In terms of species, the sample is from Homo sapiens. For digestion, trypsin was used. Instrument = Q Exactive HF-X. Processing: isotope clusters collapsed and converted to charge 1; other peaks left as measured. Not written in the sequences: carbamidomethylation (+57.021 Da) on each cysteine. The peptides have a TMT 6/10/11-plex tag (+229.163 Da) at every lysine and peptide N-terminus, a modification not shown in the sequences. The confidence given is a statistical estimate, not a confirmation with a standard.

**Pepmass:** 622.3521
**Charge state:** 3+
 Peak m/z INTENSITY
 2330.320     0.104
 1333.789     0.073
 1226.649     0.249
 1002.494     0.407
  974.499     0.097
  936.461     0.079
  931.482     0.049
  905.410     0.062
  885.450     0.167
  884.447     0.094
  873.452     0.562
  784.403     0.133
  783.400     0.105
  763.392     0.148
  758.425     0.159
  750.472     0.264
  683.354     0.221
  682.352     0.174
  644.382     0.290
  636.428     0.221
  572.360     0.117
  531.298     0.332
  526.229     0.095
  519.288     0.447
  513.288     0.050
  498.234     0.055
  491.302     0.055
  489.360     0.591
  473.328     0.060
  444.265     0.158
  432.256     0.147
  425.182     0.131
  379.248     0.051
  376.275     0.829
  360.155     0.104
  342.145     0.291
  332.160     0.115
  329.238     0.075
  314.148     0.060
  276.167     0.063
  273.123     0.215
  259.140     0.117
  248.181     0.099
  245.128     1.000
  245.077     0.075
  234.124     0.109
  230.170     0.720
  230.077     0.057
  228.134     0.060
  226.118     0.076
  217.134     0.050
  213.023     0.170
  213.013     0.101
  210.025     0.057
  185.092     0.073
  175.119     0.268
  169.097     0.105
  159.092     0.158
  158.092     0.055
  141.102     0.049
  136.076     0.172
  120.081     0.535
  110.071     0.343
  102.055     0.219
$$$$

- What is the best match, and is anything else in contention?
  VDSLNDEINFLK
Probability: 99%

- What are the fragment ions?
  [(376.28, "y1"), (489.36, "y2"), (636.43, "y3"), (750.47, "y4"), (329.24, "b1"), (444.27, "b2"), (531.30, "b3"), (644.38, "b4"), (758.43, "b5"), (873.45, "b6"), (1002.49, "b7"), (513.29, "b3-H2O"), (974.50, "a7"), (102.06, "immonium E"), (120.08, "immonium F"), (230.17, "tag ion")]

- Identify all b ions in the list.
  b1, b2, b3, b4, b5, b6 and b7.

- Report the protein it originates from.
  Keratin, type II cytoskeletal 4 (KRT4, P19013), residues 262 to 273.